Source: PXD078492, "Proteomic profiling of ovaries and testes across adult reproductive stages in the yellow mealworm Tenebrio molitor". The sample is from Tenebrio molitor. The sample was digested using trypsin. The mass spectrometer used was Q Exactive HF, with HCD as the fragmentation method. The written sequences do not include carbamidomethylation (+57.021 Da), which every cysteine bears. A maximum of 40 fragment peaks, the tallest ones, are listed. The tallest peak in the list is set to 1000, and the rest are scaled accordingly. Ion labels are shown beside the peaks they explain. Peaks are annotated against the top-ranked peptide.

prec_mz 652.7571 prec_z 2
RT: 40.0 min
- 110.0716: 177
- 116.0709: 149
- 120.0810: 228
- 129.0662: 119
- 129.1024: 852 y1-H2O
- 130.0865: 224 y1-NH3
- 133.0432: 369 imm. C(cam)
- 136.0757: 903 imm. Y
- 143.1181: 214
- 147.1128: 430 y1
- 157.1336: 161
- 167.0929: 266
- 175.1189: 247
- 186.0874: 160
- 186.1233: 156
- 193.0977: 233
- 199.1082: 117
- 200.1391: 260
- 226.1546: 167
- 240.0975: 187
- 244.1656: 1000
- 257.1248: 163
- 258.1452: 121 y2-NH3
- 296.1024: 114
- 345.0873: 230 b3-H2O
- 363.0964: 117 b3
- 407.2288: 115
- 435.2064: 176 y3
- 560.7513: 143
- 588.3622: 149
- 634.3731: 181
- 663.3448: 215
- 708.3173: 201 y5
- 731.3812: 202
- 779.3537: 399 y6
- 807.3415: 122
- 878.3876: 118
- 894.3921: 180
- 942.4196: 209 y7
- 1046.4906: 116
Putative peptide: DSCYACLCQK (near certain, 99%)
Molecular formula: C51H81N15O19S3
Precursor mass error: +0.1 ppm
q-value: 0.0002
Protein: VWFC domain-containing protein (GEV33_008239, A0A8J6LBP4)
Position in protein: 518-527
Measured neutral mass: 1303.500 Da